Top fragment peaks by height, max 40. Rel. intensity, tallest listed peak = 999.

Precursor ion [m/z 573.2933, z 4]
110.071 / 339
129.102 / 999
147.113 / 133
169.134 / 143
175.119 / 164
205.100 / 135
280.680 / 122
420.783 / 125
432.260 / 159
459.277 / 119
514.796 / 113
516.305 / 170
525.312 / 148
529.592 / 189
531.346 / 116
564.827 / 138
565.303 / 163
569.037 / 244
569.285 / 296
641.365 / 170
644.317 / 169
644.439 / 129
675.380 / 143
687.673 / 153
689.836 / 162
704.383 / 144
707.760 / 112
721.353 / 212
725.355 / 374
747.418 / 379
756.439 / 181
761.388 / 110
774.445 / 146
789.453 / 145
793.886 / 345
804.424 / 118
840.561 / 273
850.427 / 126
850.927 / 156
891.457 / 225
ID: KTMMVIHAMENLSEDKKER
Probability correct: 99%
PTMs: none; Formula: C95H164N28O31S3; Monoisotopic mass: 2289.1279 Da; Precursor mass error: +7.0 ppm; Explained intensity: 46%; Protein's organism: Methanococcus maripaludis; Observed mass: 2289.144 Da; Order not shown by the fragments: M3-V5, M9-L12, K17-E18
Annotated peaks: imm. H (110.071), y1 (175.119), y4^2 (280.680), y3 (432.260), y13^3 (529.592), p-17^4 (569.037), p-17^4 isotope (569.285), y5 (675.380), y17^3 (687.673), y11^2 (689.836), b6 (704.383), y18^3 (721.353), y12^2 (725.355), y13^2 (793.886), y6 (804.424), y14^2 (850.427), y14^2 isotope (850.927), y7 (891.457)

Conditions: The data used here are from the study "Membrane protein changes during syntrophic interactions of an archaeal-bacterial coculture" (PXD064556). Species listed for the study: Nitratidesulfovibrio vulgaris str. Hildenborough and Methanococcus maripaludis S2. Sample conditions: treatment: monoculture; material: whole cells; medium: CCMA medium, anaerobic, 37 °C; time: stationary phase. The proteins underwent trypsin digestion. Acquisition details: instrument Orbitrap Exploris 480, fragmentation HCD.